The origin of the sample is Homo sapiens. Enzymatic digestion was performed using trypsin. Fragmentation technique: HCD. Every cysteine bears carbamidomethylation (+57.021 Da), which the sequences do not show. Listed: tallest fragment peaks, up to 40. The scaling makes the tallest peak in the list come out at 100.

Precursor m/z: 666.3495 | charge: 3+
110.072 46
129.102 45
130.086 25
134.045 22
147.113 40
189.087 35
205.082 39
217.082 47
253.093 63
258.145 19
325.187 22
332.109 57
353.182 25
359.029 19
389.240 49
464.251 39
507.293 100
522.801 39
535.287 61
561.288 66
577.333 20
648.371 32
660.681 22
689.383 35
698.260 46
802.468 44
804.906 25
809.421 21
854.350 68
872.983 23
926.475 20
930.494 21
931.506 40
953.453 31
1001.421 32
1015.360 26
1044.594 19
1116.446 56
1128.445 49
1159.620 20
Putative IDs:
- HDMNKVLDLELKGDIEK, high
Error: -1.6 ppm
Share of listed intensity explained: 45%
Protein: Annexin A1 (ANXA1, P04083)
Location: 246-262
Species: Homo sapiens
Order not shown by the fragments: M3-L7, G13-D14, I15-E16
Fragment annotation:
110.072	immonium H
129.102	y1-H2O
130.086	y1-NH3
147.113	y1
253.093	b2
258.145	y2-H2O
389.240	y3
522.801	y9²⁺
561.288	y5
660.681	precursor-NH3³⁺
689.383	y6
802.468	y7
804.906	b14²⁺
872.983	y15²⁺
930.494	y16²⁺
931.506	y8
953.453	b8
1044.594	y9
1159.620	y10